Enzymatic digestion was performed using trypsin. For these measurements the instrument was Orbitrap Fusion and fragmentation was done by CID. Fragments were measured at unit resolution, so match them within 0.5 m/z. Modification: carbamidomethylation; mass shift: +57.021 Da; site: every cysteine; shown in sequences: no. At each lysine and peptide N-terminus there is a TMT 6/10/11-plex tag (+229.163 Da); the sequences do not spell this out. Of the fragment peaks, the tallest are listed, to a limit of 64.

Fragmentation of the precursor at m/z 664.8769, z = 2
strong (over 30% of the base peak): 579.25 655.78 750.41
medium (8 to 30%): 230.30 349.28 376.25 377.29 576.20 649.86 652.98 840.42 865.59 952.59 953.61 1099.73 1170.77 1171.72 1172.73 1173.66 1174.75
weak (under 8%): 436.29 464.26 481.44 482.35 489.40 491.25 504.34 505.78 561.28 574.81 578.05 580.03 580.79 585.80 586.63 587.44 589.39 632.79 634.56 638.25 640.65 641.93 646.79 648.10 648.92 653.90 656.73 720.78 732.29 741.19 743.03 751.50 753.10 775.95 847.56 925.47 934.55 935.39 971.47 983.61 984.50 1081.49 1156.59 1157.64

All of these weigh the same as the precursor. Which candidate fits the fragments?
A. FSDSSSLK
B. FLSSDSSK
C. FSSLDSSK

Choose A, FSDSSSLK. The number of matched b and y ions is 11 for A, 4 for B and 6 for C.

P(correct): 0.99
Matched peaks: 349.28 a1, 376.25 y1, 436.29 a2, 464.26 b2, 489.40 y2, 561.28 b3-H2O, 576.20 y3, 579.25 b3, 655.78 parent-H2O²⁺, 750.41 y5, 751.50 y5 isotope, 840.42 b6, 847.56 y6-H2O, 865.59 y6, 925.47 a7, 934.55 y7-H2O, 952.59 y7